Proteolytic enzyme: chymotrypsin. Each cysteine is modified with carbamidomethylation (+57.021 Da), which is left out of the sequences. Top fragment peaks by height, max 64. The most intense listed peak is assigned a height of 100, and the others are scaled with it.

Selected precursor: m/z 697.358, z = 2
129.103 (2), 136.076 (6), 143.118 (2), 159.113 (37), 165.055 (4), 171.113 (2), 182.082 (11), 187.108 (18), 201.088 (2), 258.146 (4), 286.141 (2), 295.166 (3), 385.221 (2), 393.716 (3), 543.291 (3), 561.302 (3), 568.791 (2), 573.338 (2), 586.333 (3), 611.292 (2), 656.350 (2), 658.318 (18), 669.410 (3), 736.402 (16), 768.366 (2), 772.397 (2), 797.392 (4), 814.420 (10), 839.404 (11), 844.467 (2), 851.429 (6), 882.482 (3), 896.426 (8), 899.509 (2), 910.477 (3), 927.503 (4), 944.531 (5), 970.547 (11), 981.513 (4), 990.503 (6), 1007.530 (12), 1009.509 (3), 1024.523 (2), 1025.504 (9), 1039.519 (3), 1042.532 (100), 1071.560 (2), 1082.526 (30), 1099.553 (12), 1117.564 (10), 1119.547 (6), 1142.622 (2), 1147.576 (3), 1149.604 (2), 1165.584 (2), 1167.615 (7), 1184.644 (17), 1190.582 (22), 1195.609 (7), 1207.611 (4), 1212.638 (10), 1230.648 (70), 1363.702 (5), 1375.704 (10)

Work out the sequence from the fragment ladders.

Neutral precursor mass: 1392.701 Da, from m/z 697.358 at charge 2+.

y ladder, read from the C-terminal end, beginning with water plus a proton (19.018):
y1 182.082: +163.064 = Y
y2 295.166: +113.084 = L/I
y(n) 736.402: +441.236 = a stretch that the mass alone does not identify
y(n) 851.429: +115.027 = D
y(n) 1007.530: +156.101 = R
y(n) 1207.611: +200.081 = a gap consistent with A + E
Whole peptide (MH+) minus the last y ion: 186.10 = a gap consistent with W, or S + V

Reading the b ions from the N-terminus, with a proton (1.007) as the start:
b2 187.108: +186.101 = a gap consistent with S + V
b3 258.146: +71.038 = A
b5 543.291: +285.145 = a gap consistent with E + R, or V + W
b6 658.318: +115.027 = D
b7 814.420: +156.102 = R
b8 927.503: +113.083 = L/I
b9 1042.532: +115.029 = D
b10 1099.553: +57.021 = G
b11 1212.638: +113.085 = L/I
MH+ - H2O - last b ion: 163.06 = Y

Given the precursor mass, the b ion at 258.146 and the y ion at 1007.530 break bonds that are 129.04 apart: E

Putting the steps together: [186.101]AERDRLDGLY. This is not a full sequence. L stands for leucine or isoleucine, which have the same mass.

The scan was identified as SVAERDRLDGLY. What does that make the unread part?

Gap 186.101 -> SV (186.100)
The peptide's calculated mass is 1392.700 Da.

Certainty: 99%
Fragment annotation:
  182.082 y1
  295.166 y2
  736.402 y6
  851.429 y7
  1007.530 y8
  568.791 y9^2
  1207.611 y10
  187.108 b2
  258.146 b3
  543.291 b5
  658.318 b6
  814.420 b7
  927.503 b8
  1042.532 b9
  1099.553 b10
  1212.638 b11
  990.503 y8-NH3
  1119.547 y9-NH3
  1190.582 y10-NH3
  797.392 b7-NH3
  910.477 b8-NH3
  1024.523 b9-H2O
  1025.504 b9-NH3
  1082.526 b10-NH3
  1195.609 b11-NH3
  159.113 a2
  899.509 a8
  1071.560 a10
  1184.644 a11
  143.118 internal-VA-CO
  171.113 internal-VA
  201.088 internal-AE
  286.141 internal-LDG
  385.221 internal-DRL
  136.076 imm Y